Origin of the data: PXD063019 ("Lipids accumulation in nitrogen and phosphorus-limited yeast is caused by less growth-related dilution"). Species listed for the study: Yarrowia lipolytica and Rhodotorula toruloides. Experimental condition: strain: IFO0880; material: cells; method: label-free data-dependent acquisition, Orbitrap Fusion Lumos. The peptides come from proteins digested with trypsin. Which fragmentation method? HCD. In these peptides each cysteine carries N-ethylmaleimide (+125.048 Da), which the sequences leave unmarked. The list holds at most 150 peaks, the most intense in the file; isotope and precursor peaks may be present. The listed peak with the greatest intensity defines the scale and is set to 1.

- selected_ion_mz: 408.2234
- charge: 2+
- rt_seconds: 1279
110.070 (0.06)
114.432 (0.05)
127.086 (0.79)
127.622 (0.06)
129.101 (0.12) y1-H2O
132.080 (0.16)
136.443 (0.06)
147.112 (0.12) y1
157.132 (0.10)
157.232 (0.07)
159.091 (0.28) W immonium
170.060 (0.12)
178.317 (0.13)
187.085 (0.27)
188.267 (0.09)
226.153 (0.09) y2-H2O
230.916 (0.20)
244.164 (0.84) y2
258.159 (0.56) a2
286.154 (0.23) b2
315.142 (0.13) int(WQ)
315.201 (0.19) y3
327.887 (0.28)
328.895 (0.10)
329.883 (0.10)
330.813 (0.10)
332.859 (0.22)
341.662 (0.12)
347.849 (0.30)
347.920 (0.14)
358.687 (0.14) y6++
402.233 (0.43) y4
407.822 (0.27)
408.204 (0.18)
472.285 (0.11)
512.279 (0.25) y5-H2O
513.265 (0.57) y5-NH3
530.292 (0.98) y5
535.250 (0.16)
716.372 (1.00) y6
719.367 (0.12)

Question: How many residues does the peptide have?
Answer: The peptide has 7 residues.

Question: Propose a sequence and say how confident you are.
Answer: VWQSAPK
ID confidence: very strong
Alternative assignments: none

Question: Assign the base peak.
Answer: mz=716.372; ion=y6; description=the last 6 residues (WQSAPK), charge 1+